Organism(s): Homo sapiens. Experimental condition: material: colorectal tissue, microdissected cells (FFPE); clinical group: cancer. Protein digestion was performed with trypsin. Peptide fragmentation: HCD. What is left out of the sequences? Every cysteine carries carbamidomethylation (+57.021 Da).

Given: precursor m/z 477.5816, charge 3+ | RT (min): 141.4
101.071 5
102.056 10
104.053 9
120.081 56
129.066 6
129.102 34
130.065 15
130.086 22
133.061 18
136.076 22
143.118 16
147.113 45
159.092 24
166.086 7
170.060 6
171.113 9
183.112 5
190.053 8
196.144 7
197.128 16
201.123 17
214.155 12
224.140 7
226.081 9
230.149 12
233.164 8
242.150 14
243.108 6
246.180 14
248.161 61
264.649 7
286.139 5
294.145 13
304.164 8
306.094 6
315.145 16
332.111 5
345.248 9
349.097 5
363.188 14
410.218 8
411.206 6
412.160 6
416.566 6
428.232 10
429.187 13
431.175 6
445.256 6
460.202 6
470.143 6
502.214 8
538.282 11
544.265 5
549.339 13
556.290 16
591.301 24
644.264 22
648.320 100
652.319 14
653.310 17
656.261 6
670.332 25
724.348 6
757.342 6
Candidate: QIWQNLGLDDTK (confidence 0.99)
Mods: none
Molecular formula: C63H99N17O21
Calculated monoisotopic mass: 1429.7201 Da
Precursor mass error: +2.0 ppm
Source protein: Alanine--tRNA ligase, cytoplasmic (AARS1, P49588)
Species: Homo sapiens
Measured neutral mass: 1429.723 Da
Fragment matches:
101.071,a1
129.102,y1-H2O
130.086,y1-NH3
143.118,internal LG-CO
147.113,y1
159.092,imm(W)
171.113,internal LG
214.155,a2
224.140,b2-H2O
230.149,y2-H2O
242.150,b2
243.108,internal QN
248.161,y2
286.139,internal GLD
315.145,internal WQ
332.111,internal DDT
363.188,y3
410.218,b3-H2O
411.206,b3-NH3
428.232,b3
429.187,internal WQN
460.202,y4-H2O
538.282,b4-H2O
556.290,b4
591.301,y5
648.320,y6
652.319,b5-H2O
653.310,b5-NH3
670.332,b5